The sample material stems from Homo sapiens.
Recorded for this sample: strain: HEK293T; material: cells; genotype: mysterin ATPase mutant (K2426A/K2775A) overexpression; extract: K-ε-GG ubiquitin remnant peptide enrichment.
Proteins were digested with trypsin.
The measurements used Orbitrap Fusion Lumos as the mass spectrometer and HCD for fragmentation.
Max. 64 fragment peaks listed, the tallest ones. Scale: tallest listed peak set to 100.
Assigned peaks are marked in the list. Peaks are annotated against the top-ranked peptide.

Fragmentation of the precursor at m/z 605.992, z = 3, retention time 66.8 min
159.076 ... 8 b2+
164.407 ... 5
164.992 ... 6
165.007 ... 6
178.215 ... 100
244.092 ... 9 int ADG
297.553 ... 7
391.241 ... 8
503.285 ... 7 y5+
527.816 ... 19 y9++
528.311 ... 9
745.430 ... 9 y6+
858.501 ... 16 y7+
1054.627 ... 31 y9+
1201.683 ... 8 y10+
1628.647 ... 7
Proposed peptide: SANVNEFPVLK[GG]ADGIK
Certainty: probable, 90%
Elemental formula: C80H130N22O26; Monoisotopic mass: 1814.9527 Da; Explained intensity: 42%; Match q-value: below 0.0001; Protein: Exportin-2 (CSE1L, P55060); Protein's organism: Homo sapiens; Observed mass: 1814.954 Da